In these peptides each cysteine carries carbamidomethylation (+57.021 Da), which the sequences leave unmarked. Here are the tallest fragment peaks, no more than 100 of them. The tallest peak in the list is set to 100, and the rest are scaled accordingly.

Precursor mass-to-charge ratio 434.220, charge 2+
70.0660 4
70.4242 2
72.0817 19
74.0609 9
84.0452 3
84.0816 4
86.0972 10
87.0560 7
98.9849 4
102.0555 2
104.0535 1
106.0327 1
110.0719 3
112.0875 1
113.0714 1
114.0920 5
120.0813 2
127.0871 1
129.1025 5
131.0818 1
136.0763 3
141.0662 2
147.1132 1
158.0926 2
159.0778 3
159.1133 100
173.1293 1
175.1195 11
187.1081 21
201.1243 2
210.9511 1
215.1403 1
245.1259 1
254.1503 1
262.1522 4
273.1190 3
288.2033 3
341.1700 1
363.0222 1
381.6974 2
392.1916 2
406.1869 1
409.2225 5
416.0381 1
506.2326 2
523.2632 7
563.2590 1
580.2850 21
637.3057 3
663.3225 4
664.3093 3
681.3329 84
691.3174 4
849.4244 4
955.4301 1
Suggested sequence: SVTGNFSR (near certain)
Monoisotopic mass: 866.4246 Da
Cleavages seen: 6 of 7
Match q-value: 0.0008
Species: Enterobacter cloacae
Order taken from the database: S1-V2
Peak identities: 72.0817 (V immonium), 74.0609 (T immonium), 87.0560 (N immonium), 112.0875 (R-17 immonium), 120.0813 (F immonium), 131.0818 (TG-28 internal), 141.0662 (TG-18 internal), 158.0926 (y1-17), 159.0778 (TG internal), 159.1133 (a2), 173.1293 (VT-28 internal), 175.1195 (y1), 187.1081 (b2), 201.1243 (VT internal), 245.1259 (y2-17), 262.1522 (y2), 273.1190 (TGN internal), 341.1700 (y6^2), 381.6974 (y7-18^2), 392.1916 (y3-17), 409.2225 (y3), 506.2326 (y4-17), 523.2632 (y4), 563.2590 (y5-17), 580.2850 (y5), 663.3225 (y6-18), 664.3093 (y6-17), 681.3329 (y6)

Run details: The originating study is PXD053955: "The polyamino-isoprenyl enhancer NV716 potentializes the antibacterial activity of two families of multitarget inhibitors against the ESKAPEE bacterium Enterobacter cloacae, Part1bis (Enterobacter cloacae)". Material from Enterobacter cloacae was analysed. The study tests whether the membrane-permeabilizing enhancer NV716 lets oxadiazolone (OX) and cyclipostin/cyclophostin (CyC) inhibitors act on Enterobacter cloacae. It identifies their protein targets by click-chemistry activity-based protein profiling. Cultures were treated with alkyne probes iBPyneOX or CyC32yne plus NV716, or DMSO plus NV716 as the control. Biotin-clicked proteins were enriched on streptavidin and compared by label-free quantification. Recorded for this sample: strain: ATCC 23355; material: cell lysate; extract: streptavidin enrichment of click-labelled proteins. Proteolysis: trypsin. The experiment used Q Exactive Plus as its mass spectrometer. The peak lists were processed by MaxQuant, which moves fragments of known charge to their 1+ m/z.